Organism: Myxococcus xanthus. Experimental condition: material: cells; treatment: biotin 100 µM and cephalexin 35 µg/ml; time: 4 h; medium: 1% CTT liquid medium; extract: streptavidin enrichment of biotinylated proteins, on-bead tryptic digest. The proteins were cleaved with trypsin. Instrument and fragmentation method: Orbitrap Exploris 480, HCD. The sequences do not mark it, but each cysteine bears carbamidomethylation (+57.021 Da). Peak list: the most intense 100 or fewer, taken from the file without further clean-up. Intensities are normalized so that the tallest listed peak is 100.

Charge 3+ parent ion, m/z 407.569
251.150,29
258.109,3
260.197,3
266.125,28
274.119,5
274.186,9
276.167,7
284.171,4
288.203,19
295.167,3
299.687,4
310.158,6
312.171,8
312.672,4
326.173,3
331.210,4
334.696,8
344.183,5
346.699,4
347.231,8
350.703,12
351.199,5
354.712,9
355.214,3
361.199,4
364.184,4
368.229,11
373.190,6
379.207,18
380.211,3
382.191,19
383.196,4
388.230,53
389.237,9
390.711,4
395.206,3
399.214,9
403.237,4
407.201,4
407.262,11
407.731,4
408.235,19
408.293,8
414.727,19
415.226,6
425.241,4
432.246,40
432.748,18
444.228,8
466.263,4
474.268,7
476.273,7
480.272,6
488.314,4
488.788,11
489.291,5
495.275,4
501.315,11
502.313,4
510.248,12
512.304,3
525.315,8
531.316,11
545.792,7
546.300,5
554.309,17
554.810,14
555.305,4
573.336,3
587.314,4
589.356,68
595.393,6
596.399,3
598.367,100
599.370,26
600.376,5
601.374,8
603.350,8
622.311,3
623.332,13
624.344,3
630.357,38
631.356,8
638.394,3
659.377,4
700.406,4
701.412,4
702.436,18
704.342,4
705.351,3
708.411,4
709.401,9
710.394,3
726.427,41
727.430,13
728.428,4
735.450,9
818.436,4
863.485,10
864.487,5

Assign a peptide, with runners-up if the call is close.
IMIHQPLGGVR (99%)

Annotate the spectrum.
- y2, 274.19
- y6++, 299.69
- b5++, 312.17
- b5++ 13C, 312.67
- y3, 331.21
- int. IHQ, 379.21
- int. IHQ 13C, 380.21
- int. MIH, 382.19
- int. MIH 13C, 383.20
- y4, 388.23
- y4 13C, 389.24
- y8++, 432.25
- y8++ 13C, 432.75
- y9-NH3++, 480.27
- y9++, 488.79
- y9++ 13C, 489.29
- b4, 495.28
- y5, 501.32
- int. MIHQ, 510.25
- y10-NH3++, 545.79
- y10++, 554.31
- y10++ 13C, 554.81
- y6, 598.37
- y6 13C, 599.37
- y6 13C2, 600.38
- b5, 623.33
- y7-NH3, 709.40
- y7, 726.43
- y7 13C, 727.43
- y7 13C2, 728.43
- y8, 863.49
- y8 13C, 864.49

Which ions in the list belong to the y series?
y2, y3, y4, y5, y6, y7, y8, y9 and y10.